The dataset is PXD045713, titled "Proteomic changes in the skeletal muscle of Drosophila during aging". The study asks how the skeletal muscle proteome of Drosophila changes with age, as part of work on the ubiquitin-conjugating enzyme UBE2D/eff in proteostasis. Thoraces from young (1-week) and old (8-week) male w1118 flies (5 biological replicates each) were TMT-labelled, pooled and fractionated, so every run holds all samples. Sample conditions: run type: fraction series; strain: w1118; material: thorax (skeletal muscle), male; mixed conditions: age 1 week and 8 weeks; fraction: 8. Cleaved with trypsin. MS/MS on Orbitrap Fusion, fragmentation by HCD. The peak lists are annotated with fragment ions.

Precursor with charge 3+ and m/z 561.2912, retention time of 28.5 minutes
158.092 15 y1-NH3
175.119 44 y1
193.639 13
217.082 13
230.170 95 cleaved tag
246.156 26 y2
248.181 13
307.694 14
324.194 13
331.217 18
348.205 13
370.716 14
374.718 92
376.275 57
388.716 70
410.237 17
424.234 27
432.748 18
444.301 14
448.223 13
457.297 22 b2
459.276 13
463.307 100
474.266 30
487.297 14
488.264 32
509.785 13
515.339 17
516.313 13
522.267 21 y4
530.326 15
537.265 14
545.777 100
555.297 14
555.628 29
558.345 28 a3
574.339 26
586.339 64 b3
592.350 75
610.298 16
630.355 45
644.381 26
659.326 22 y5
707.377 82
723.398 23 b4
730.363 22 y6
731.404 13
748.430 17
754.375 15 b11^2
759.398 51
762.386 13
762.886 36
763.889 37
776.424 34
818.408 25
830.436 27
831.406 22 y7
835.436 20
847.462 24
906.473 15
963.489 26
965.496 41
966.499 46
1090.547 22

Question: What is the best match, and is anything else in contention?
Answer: [TMT6plex]-INEHQTAHFEAR [99%]
Probable co-eluting peptide: [TMT6plex]-RFNEAQDESK[TMT6plex] (3+), giving y1 376.275, y2 463.307, y3 592.350, y4 707.377, b4 776.424, y5 835.436, b5 847.462, y6 906.473, b7 1090.547